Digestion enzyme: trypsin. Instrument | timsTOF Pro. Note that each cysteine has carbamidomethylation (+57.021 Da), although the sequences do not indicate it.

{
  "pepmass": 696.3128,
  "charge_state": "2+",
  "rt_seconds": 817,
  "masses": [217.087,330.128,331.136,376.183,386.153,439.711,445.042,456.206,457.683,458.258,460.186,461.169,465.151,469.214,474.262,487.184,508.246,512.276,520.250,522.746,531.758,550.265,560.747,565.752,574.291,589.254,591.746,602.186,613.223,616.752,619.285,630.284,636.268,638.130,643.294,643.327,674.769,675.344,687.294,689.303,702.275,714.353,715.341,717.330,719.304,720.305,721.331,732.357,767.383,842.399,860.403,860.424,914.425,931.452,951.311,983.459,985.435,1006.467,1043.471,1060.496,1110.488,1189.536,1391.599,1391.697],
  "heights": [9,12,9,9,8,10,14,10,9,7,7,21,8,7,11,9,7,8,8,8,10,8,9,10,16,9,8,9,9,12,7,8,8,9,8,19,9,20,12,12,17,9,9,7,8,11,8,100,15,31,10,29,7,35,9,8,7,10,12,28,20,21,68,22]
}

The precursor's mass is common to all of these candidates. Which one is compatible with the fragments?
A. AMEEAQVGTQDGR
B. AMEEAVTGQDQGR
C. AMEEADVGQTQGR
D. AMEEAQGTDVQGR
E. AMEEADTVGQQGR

The peptide is AMEEAQGTDVQGR (D). Ion types: b and y; matched: 6 for A, 5 for B, 5 for C, 8 for D and 5 for E.

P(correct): 0.99
Ion assignments: y5 574.291, y6 +T 675.344, y7 +G 732.357, y8 +Q 860.424, y9 +A 931.452, y10 +E 1060.496, y11 +E 1189.536, b4 461.169, y7-H2O 714.353, y7-NH3 715.341, y8-H2O 842.399, y9-NH3 914.425, y10-NH3 1043.471, internal-EEA 330.128